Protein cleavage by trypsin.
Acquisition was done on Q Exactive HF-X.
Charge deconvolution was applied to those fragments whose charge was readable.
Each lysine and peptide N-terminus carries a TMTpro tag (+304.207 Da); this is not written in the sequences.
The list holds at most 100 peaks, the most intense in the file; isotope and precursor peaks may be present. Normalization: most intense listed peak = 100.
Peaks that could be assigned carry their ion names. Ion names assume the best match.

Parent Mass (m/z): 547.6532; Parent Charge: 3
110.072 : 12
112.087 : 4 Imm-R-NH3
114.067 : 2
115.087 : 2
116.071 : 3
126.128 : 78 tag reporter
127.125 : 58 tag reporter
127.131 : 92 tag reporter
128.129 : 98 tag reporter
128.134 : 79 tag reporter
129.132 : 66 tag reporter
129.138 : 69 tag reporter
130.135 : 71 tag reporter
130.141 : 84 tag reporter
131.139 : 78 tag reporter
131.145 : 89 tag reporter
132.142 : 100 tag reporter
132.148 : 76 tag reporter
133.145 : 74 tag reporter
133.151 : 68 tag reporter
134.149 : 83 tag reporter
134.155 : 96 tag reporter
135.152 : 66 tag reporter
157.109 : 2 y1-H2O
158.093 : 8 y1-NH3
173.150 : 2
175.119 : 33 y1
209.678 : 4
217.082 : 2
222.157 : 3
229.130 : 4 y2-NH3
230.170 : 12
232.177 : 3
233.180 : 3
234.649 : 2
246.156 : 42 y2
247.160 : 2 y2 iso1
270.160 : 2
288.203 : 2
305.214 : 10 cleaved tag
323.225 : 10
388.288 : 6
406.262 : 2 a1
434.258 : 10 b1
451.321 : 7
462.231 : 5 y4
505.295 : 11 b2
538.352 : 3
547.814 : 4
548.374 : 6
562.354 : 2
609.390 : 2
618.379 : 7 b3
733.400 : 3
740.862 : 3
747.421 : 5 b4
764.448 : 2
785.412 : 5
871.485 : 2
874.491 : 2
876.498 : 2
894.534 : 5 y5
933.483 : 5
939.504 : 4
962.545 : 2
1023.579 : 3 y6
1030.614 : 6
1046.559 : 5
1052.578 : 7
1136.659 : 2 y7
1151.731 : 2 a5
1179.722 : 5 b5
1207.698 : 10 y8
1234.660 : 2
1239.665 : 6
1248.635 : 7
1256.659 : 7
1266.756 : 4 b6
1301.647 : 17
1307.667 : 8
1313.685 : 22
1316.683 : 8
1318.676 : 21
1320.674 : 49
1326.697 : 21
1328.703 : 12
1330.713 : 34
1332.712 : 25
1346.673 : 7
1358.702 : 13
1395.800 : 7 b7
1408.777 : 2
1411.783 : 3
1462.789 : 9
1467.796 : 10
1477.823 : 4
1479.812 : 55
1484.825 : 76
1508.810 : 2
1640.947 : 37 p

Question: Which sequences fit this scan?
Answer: EALEKSEAR
Chance of being right: 0.99

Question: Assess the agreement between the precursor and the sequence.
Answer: Referenced to the computed m/z of 547.6536, the error is -0.8 ppm.

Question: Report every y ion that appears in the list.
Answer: y1, y2, y4, y5, y6, y7 and y8.